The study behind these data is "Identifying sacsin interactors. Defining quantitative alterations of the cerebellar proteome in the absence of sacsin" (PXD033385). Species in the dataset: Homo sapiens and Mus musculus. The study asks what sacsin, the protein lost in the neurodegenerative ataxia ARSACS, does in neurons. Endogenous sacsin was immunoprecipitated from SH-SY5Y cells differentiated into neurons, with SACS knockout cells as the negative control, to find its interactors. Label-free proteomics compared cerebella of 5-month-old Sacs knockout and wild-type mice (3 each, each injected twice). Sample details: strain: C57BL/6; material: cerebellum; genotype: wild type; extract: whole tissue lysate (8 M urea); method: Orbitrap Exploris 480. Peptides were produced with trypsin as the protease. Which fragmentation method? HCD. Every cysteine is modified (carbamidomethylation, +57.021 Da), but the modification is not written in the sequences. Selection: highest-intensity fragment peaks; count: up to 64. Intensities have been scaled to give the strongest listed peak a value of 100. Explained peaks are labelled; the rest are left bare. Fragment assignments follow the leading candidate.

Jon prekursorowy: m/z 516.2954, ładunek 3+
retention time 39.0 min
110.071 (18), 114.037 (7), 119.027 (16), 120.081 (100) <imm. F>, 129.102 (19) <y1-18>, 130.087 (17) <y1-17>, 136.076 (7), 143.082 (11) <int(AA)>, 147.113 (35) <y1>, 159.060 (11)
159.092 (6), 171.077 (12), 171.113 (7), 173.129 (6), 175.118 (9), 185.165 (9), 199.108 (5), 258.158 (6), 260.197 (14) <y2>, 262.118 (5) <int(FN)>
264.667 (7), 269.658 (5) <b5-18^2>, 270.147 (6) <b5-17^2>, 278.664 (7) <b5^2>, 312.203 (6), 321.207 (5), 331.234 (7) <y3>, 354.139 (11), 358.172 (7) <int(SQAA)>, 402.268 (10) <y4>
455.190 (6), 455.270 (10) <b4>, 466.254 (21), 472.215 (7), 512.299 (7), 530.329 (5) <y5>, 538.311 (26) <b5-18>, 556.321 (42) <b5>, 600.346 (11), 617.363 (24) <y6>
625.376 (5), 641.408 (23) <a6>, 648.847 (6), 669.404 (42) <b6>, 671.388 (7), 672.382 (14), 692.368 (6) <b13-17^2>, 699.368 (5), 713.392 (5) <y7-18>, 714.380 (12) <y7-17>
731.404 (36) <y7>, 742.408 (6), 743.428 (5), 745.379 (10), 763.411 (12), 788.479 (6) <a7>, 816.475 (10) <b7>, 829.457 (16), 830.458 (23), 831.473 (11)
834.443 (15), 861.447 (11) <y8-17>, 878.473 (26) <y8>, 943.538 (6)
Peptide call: GRQLTIFNSQAAIK, confident
Modifications: none | Formula: C68H115N21O20 | Monoisotopic mass: 1545.8627 Da | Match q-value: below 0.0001